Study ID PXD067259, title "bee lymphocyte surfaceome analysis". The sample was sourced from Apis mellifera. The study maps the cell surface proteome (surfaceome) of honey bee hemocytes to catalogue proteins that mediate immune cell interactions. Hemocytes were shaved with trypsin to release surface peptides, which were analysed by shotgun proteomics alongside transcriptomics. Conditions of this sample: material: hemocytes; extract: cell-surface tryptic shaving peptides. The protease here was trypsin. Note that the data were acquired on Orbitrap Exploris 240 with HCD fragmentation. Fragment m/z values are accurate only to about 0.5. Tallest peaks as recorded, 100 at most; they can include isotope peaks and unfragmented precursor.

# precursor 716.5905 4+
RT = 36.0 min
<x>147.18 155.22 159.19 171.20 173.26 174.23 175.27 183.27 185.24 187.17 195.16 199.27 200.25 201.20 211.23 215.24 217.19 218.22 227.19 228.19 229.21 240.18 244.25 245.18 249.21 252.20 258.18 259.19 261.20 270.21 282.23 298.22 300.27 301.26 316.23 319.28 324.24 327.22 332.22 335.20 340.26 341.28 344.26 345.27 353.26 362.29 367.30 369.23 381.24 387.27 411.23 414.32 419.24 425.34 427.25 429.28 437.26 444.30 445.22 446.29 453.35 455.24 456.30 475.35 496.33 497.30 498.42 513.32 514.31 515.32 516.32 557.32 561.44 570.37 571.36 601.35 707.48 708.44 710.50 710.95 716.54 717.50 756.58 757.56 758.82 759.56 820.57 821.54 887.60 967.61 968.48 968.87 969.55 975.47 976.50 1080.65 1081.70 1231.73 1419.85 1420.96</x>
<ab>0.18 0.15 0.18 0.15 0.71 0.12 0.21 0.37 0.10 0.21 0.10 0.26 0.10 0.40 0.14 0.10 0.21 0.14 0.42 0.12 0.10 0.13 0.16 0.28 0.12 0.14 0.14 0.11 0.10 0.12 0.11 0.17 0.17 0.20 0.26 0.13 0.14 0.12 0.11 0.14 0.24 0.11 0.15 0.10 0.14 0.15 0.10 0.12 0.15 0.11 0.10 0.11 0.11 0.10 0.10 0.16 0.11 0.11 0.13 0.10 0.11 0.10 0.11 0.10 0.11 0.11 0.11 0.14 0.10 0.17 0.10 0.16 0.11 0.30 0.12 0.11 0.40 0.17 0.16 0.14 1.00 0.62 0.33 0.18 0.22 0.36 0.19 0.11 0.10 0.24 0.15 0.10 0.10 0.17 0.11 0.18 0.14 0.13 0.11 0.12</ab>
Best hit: IGEEQSSEDAEDGPPELLFIHGGHTAK
Confidence: 99%
Modified residues: none
Calculated monoisotopic mass: 2862.3308 Da
Protein's organism: Apis mellifera
Order not shown by the fragments: I1-G2, S6-D9, A10-G13, P15-L17
Marked peaks:
* 147.18 = y1
* 171.20 = b2
* 201.20 = y2-NH3
* 218.22 = y2
* 282.23 = b3-H2O
* 300.27 = b3
* 301.26 = y3-H2O
* 319.28 = y3
* 411.23 = b4-H2O
* 429.28 = b4
* 456.30 = y4
* 496.33 = y5-NH3
* 513.32 = y5
* 557.32 = b5
* 570.37 = y6
* 571.36 = y6 13C
* 707.48 = y7
* 708.44 = y7 13C
* 710.50 = y13^2
* 758.82 = y14^2
* 820.57 = y8
* 821.54 = y8 13C
* 967.61 = y9
* 968.48 = y9 13C
* 975.47 = b9
* 976.50 = b9 13C
* 1080.65 = y10
* 1081.70 = y10 13C
* 1419.85 = y13
* 1420.96 = y13 13C